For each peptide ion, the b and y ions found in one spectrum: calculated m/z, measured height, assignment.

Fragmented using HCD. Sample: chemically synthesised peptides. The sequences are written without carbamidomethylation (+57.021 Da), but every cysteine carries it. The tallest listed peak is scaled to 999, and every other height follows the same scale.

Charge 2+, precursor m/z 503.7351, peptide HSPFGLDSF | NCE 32
166.086: I = 999 "y1" | 225.098: I = 500 "b2" | 253.118: I = 400 "y2" | 320.166: I = 40 "b6++" | 322.151: I = 50 "b3"
377.680: I = 30 "b7++" | 469.219: I = 90 "b4" | 526.241: I = 210 "b5" | 639.325: I = 200 "b6" | 754.352: I = 280 "b7"
841.384: I = 160 "b8"

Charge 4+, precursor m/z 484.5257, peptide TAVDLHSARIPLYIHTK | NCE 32
147.113: I = 333 "y1" | 173.092: I = 607 "b2" | 248.160: I = 313 "y2" | 272.160: I = 39 "b3" | 385.219: I = 215 "y3"
387.187: I = 39 "b4" | 436.255: I = 215 "y7++" | 476.254: I = 78 "b9++" | 479.277: I = 509 "y12+++" | 498.303: I = 78 "y4"
516.972: I = 313 "y13+++" | 555.314: I = 490 "y14+++" | 563.314: I = 59 "b15+++" | 588.337: I = 999 "y15+++" | 606.367: I = 176 "y10++"
612.016: I = 470 "y16+++" | 637.864: I = 39 "b12++" | 649.883: I = 783 "y11++" | 661.367: I = 118 "y5" | 718.412: I = 509 "y12++"
774.451: I = 59 "y6" | 774.954: I = 176 "y13++" | 832.468: I = 392 "y14++" | 871.504: I = 137 "y7"

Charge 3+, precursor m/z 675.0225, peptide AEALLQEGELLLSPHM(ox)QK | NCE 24
201.087: I = 470 "b2" | 272.124: I = 529 "b3" | 328.663: I = 20 "y5++" | 372.179: I = 50 "y6++" | 385.208: I = 280 "b4"
422.207: I = 30 "y3" | 428.721: I = 20 "y7++" | 485.263: I = 30 "y8++" | 498.292: I = 100 "b5" | 541.805: I = 20 "y9++"
559.266: I = 20 "y4" | 626.351: I = 20 "b6" | 634.837: I = 170 "y11++" | 656.318: I = 170 "y5" | 699.358: I = 280 "y12++"
743.350: I = 250 "y6" | 763.388: I = 709 "y13++" | 819.930: I = 999 "y14++" | 856.435: I = 150 "y7" | 876.472: I = 390 "y15++"
911.990: I = 789 "y16++" | 941.457: I = 20 "b9" | 969.519: I = 80 "y8" | 976.512: I = 20 "y17++" | 1054.542: I = 30 "b10"
1082.603: I = 40 "y9" | 1167.626: I = 20 "b11" | 1268.667: I = 40 "y11" | 1397.709: I = 20 "y12"

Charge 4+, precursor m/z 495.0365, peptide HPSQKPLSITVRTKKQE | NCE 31
148.060: I = 689 "y1" | 235.119: I = 579 "b2" | 276.119: I = 110 "y2" | 322.151: I = 80 "b3" | 338.182: I = 110 "b6++"
394.724: I = 60 "b7++" | 395.233: I = 40 "y6++" | 404.214: I = 110 "y3" | 450.210: I = 100 "b4" | 467.280: I = 300 "y12+++"
495.291: I = 999 "y8++" | 551.833: I = 50 "y9++" | 578.305: I = 80 "b5" | 581.676: I = 90 "y15+++" | 595.349: I = 619 "y10++"
614.027: I = 490 "y16+++" | 633.357: I = 60 "y5" | 651.891: I = 350 "y11++" | 700.417: I = 749 "y12++" | 764.464: I = 90 "y13++"
872.010: I = 30 "y15++" | 888.526: I = 60 "y7" | 989.574: I = 70 "y8"

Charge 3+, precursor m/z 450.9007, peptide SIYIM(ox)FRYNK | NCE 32
147.113: I = 391 "y1" | 201.123: I = 513 "b2" | 261.156: I = 135 "y2" | 364.187: I = 54 "b3" | 437.716: I = 446 "y6++"
494.258: I = 675 "y7++" | 575.789: I = 823 "y8++" | 580.320: I = 149 "y4" | 727.389: I = 635 "y5" | 874.424: I = 999 "y6"
987.508: I = 135 "y7"

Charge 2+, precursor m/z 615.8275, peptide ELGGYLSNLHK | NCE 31
147.113: I = 140 "y1" | 243.134: I = 180 "b2" | 284.172: I = 360 "y2" | 300.155: I = 20 "b3" | 356.211: I = 40 "y6++"
357.177: I = 30 "b4" | 397.256: I = 100 "y3" | 437.743: I = 80 "y7++" | 466.253: I = 90 "y8++" | 494.764: I = 310 "y9++"
511.299: I = 130 "y4" | 520.240: I = 30 "b5" | 551.306: I = 90 "y10++" | 598.331: I = 809 "y5" | 711.415: I = 709 "y6"
874.478: I = 200 "y7" | 931.500: I = 170 "y8" | 988.521: I = 999 "y9" | 1084.542: I = 20 "b10" | 1101.605: I = 20 "y10"

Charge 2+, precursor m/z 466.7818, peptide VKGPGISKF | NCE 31
166.086: I = 130 "y1" | 228.171: I = 200 "b2" | 285.192: I = 50 "b3" | 294.181: I = 110 "y2" | 324.689: I = 30 "y6++"
381.213: I = 230 "y3" | 417.248: I = 390 "y8++" | 494.297: I = 30 "y4" | 551.319: I = 50 "y5" | 552.350: I = 40 "b6"
639.382: I = 40 "b7" | 648.372: I = 180 "y6" | 705.393: I = 999 "y7" | 767.477: I = 40 "b8" | 833.488: I = 110 "y8"

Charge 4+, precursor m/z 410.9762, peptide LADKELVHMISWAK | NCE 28
147.113: I = 120 "y1" | 185.128: I = 40 "b2" | 218.150: I = 100 "y2" | 404.229: I = 50 "y3" | 436.726: I = 200 "y7++"
447.916: I = 140 "y11+++" | 453.756: I = 100 "b8++" | 486.260: I = 310 "y8++" | 491.261: I = 210 "y4" | 509.938: I = 999 "y13+++"
519.276: I = 50 "b9++" | 542.802: I = 60 "y9++" | 557.293: I = 50 "b5" | 604.345: I = 180 "y5" | 607.324: I = 140 "y10++"
619.334: I = 20 "b11++" | 670.377: I = 10 "b6" | 671.371: I = 120 "y11++" | 728.884: I = 50 "y12++" | 735.386: I = 180 "y6"
769.445: I = 50 "b7" | 872.445: I = 50 "y7"

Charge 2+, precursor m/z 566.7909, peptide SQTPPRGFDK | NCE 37
147.113: I = 210 "y1" | 216.098: I = 929 "b2" | 262.140: I = 60 "y2" | 317.146: I = 120 "b3" | 334.180: I = 20 "b6++"
360.195: I = 30 "y6++" | 408.722: I = 220 "y7++" | 459.246: I = 90 "y8++" | 466.230: I = 40 "y4" | 622.331: I = 60 "y5"
667.352: I = 20 "b6" | 719.383: I = 300 "y6" | 816.436: I = 999 "y7" | 917.484: I = 430 "y8" | 986.469: I = 70 "b9"

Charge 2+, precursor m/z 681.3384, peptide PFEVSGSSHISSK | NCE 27
245.128: I = 500 "b2" | 321.177: I = 250 "y3" | 374.171: I = 749 "b3" | 434.261: I = 62 "y4" | 473.239: I = 375 "b4"
559.278: I = 125 "y11++" | 560.271: I = 125 "b5" | 632.812: I = 250 "y12++" | 658.352: I = 62 "y6" | 745.384: I = 62 "y7"
802.405: I = 437 "y8" | 889.437: I = 999 "y9" | 928.416: I = 62 "b9" | 988.506: I = 562 "y10" | 1041.500: I = 187 "b10"
1117.548: I = 624 "y11" | 1264.617: I = 125 "y12"

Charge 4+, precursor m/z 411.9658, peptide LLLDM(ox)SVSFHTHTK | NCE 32
147.113: I = 529 "y1" | 227.175: I = 999 "b2" | 248.160: I = 589 "y2" | 312.167: I = 649 "y5++" | 340.259: I = 100 "b3"
385.219: I = 509 "y3" | 385.701: I = 300 "y6++" | 429.217: I = 929 "y7++" | 455.286: I = 360 "b4" | 478.751: I = 140 "y8++"
486.267: I = 579 "y4" | 522.267: I = 210 "y9++" | 623.326: I = 649 "y5" | 653.298: I = 130 "y11++" | 770.394: I = 210 "y6"
857.426: I = 749 "y7" | 1043.527: I = 240 "y9"

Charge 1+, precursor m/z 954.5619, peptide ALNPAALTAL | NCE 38
185.128: I = 792 "b2" | 203.139: I = 69 "y2" | 299.171: I = 999 "b3" | 304.187: I = 34 "y3" | 396.224: I = 310 "b4"
467.261: I = 448 "b5" | 538.298: I = 379 "b6" | 651.382: I = 69 "b7"

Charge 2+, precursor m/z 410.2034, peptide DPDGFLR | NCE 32
175.119: I = 280 "y1" | 213.087: I = 210 "b2" | 288.203: I = 250 "y2" | 328.114: I = 50 "b3" | 352.690: I = 260 "y6++"
385.135: I = 20 "b4" | 435.271: I = 100 "y3" | 492.293: I = 849 "y4" | 607.320: I = 999 "y5" | 704.373: I = 50 "y6"